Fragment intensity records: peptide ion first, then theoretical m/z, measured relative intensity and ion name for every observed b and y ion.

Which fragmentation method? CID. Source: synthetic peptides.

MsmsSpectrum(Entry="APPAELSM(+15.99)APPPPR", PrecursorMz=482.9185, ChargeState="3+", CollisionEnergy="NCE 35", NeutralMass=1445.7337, mz=[169.097, 175.119, 185.116, 233.642, 266.150, 272.172, 282.169, 317.687, 337.187, 369.224, 391.205, 434.721, 466.230, 466.277, 491.263, 555.784, 563.330, 579.314, 591.303, 634.367, 639.829, 666.346, 688.356, 781.403, 813.381, 868.435, 884.418, 981.471, 981.519], intensity=[4.8, 1.3, 6.4, 7.5, 1.4, 1.6, 86.9, 11.2, 3.0, 12.0, 7.8, 6.2, 67.2, 67.2, 11.6, 1.7, 100.0, 8.7, 4.7, 11.7, 53.6, 8.4, 1.4, 0.9, 37.9, 1.1, 48.6, 0.2, 0.2], assignment=["b2", "y1", "y3 2+", "y4 2+", "b3", "y2", "y5 2+", "y6 2+", "b4", "y3", "y7 2+", "y8 2+", "b5", "y4", "y9 2+", "y10 2+", "y5", "b6", "y11 2+", "y6", "y12 2+", "b7", "y13 2+", "y7", "b8", "y8", "b9", "b10", "y9"])

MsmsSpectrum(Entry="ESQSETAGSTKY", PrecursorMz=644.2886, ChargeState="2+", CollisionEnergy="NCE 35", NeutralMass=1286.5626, mz=[182.081, 217.082, 310.176, 345.140, 364.185, 411.224, 432.173, 472.222, 498.256, 536.251, 553.752, 555.277, 561.215, 579.767, 626.314, 662.263, 727.362, 733.300, 790.321, 856.405, 877.353, 943.437, 978.401, 1071.495, 1106.496], intensity=[3.8, 1.4, 13.5, 1.7, 0.2, 14.1, 2.8, 0.4, 14.1, 16.1, 25.5, 38.6, 8.9, 1.5, 100.0, 5.0, 34.7, 7.2, 2.9, 12.5, 4.2, 32.0, 9.0, 4.6, 8.1], assignment=["y1", "b2", "y2", "b3", "y7 2+", "y3", "b4", "y9 2+", "y4", "y10 2+", "b11 2+", "y5", "b5", "y11 2+", "y6", "b6", "y7", "b7", "b8", "y8", "b9", "y9", "b10", "y10", "b11"])

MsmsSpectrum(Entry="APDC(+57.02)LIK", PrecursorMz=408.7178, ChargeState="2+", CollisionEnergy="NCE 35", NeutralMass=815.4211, mz=[147.113, 169.097, 260.197, 284.124, 324.673, 373.199, 373.281, 444.155, 533.312, 557.239, 648.339, 670.323, 745.391], intensity=[3.2, 3.6, 1.5, 1.5, 1.4, 100.0, 100.0, 0.3, 2.7, 2.0, 23.7, 8.5, 7.0], assignment=["y1", "b2", "y2", "b3", "y5 2+", "y6 2+", "y3", "b4", "y4", "b5", "y5", "b6", "y6"])

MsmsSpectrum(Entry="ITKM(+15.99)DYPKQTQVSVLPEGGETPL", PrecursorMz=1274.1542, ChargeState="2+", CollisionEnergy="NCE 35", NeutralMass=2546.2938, mz=[490.269, 573.288, 605.296, 702.330, 725.374, 768.360, 799.383, 818.424, 865.412, 874.966, 890.478, 912.467, 923.493, 972.010, 988.014, 993.507, 1011.536, 1016.525, 1029.523, 1045.035, 1098.568, 1103.041, 1109.557, 1121.566, 1160.080, 1167.088, 1197.636, 1208.607, 1217.612, 1222.614, 1325.695, 1350.672, 1426.742, 1449.741, 1536.773, 1554.801, 1635.841, 1682.896, 1748.925, 1779.949, 1845.978, 1943.012, 1975.021], intensity=[1.4, 3.5, 11.5, 0.8, 0.8, 11.3, 83.0, 1.1, 1.0, 1.9, 0.8, 42.7, 1.5, 0.7, 3.0, 5.3, 3.1, 3.0, 0.5, 3.6, 11.9, 1.1, 16.2, 4.2, 47.4, 5.8, 4.3, 4.2, 4.4, 5.6, 1.9, 8.8, 3.5, 31.6, 5.7, 3.4, 42.6, 2.4, 100.0, 23.9, 1.0, 20.8, 8.2], assignment=["b4", "y6", "b5", "y7", "b12 2+", "b6", "y8", "b14 2+", "b7", "b15 2+", "y17 2+", "y9", "b16 2+", "y18 2+", "b17 2+", "b8", "y10", "b18 2+", "y19 2+", "b19 2+", "y11", "y20 2+", "b20 2+", "b9", "b21 2+", "y21 2+", "y12", "b22 2+", "y22 2+", "b10", "y13", "b11", "y14", "b12", "b13", "y15", "b14", "y16", "b15", "y17", "b16", "y18", "b17"])

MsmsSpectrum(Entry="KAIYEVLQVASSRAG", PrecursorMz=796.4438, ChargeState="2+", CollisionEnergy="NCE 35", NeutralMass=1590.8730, mz=[303.178, 313.223, 324.177, 388.206, 390.210, 409.245, 473.274, 476.287, 477.242, 494.283, 548.279, 558.327, 558.804, 605.329, 640.336, 645.359, 647.347, 704.398, 723.409, 732.396, 758.928, 775.406, 817.482, 888.490, 945.540, 987.558, 1044.609, 1115.646, 1116.601, 1202.678, 1279.664, 1289.710, 1392.748, 1445.811, 1463.785], intensity=[4.6, 7.0, 0.5, 0.4, 8.9, 0.5, 1.3, 11.3, 43.5, 0.9, 59.4, 2.5, 2.5, 16.2, 1.1, 1.0, 50.1, 35.7, 100.0, 6.6, 40.0, 69.3, 28.7, 85.4, 24.0, 54.8, 33.8, 33.9, 56.5, 7.6, 44.6, 3.8, 18.0, 0.4, 15.9], assignment=["y3", "b3", "y7 2+", "y8 2+", "y4", "b7 2+", "b8 2+", "b4", "y5", "y10 2+", "y6", "b10 2+", "y11 2+", "b5", "y12 2+", "b12 2+", "y7", "b6", "b13 2+", "y14 2+", "b14 2+", "y8", "b7", "y9", "b8", "y10", "b9", "b10", "y11", "b11", "y12", "b12", "y13", "b13", "y14"])